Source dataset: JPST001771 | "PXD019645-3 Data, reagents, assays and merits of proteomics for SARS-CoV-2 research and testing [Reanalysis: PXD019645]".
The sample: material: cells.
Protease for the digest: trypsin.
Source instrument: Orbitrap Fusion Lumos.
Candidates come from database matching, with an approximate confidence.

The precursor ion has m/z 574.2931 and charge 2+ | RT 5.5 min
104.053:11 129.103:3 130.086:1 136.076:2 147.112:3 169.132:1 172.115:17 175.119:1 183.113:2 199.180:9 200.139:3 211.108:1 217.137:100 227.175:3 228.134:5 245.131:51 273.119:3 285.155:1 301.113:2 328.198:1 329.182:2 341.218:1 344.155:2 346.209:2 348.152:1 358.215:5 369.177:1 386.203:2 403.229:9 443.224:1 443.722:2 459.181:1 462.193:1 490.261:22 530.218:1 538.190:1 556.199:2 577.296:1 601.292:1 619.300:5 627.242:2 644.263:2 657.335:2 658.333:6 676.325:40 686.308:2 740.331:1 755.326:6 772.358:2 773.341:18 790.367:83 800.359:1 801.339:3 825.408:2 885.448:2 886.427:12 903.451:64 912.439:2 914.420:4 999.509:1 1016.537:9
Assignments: M immonium at 104.053; y1-H2O at 129.103; y1-NH3 at 130.086; y1 at 147.112; internal-LI-CO at 199.180; y2-H2O at 200.139; a2 at 217.137; internal-LI at 227.175; internal-IN at 228.134; b2 at 245.131; internal-SGQ at 273.119; internal-ING at 285.155; internal-NGE at 301.113; y3-H2O at 328.198; y3-NH3 at 329.182; internal-LIN at 341.218; internal-SGQA at 344.155; y3 at 346.209; b3 at 358.215; y4-NH3 at 386.203; y4 at 403.229; y9-H2O²⁺ at 443.224; y5 at 490.261; y6-H2O at 601.292; y6 at 619.300; y7 at 676.325; y8-H2O at 772.358; y8-NH3 at 773.341; y8 at 790.367; y9-H2O at 885.448; y9-NH3 at 886.427; y9 at 903.451; y10-NH3 at 999.509; y10 at 1016.537
Putative peptide: MLINGESGQAK (99%)
Chemical formula: C47H82N14O17S
Calculated mass: 1146.5703 Da
Mass error: +1.2 ppm
Bond coverage: 9 of 10
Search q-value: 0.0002
Residues whose order the peaks leave open: Q9-A10